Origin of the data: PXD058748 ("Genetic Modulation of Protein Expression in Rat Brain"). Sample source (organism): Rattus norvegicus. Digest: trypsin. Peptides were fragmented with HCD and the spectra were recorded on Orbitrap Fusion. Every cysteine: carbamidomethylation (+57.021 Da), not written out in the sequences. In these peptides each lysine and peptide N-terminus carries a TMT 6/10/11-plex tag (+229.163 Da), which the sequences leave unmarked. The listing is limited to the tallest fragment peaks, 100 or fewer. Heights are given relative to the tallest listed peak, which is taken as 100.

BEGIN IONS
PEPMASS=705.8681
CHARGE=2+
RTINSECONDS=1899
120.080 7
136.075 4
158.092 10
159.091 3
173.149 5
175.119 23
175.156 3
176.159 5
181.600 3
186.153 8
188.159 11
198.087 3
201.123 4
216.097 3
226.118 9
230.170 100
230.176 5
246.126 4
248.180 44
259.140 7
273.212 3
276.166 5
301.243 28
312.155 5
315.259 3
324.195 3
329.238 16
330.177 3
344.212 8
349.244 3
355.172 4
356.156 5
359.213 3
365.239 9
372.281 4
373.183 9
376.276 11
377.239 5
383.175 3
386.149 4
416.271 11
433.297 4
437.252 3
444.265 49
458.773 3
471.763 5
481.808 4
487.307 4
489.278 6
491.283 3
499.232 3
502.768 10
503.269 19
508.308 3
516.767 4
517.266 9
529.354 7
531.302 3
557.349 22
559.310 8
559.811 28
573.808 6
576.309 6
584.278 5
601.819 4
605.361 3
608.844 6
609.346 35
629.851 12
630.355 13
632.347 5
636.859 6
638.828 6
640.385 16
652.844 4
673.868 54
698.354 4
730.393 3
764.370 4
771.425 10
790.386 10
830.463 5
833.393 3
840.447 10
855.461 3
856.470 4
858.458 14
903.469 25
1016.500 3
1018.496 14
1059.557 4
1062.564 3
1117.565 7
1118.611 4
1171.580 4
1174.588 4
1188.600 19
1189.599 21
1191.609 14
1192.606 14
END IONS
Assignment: VDLM[Oxidation]MSVNTR
ID confidence: 55%
Lower-ranked matches: VDLMM[Oxidation]SVNTR, 45%
Measured neutral mass: 1409.722 Da
Fragment assignments (first sequence):
  175.119 y1+
  276.166 y2+
  489.278 y4+
  576.309 y5+
  329.238 b1+
  444.265 b2+
  557.349 b3+
  158.092 y1-NH3+
  259.140 y2-NH3+
  373.183 y3-NH3+
  790.386 y7-CH4SO+
  903.469 y8-CH4SO+
  1018.496 y9-CH4SO+
  640.385 b4-CH4SO+
  771.425 b5-CH4SO+
  858.458 b6-CH4SO+
  1117.565 b8-H2O+
  301.243 a1+
  416.271 a2+
  529.354 a3+
  673.868 prec-CH4SO++
  230.170 whole tag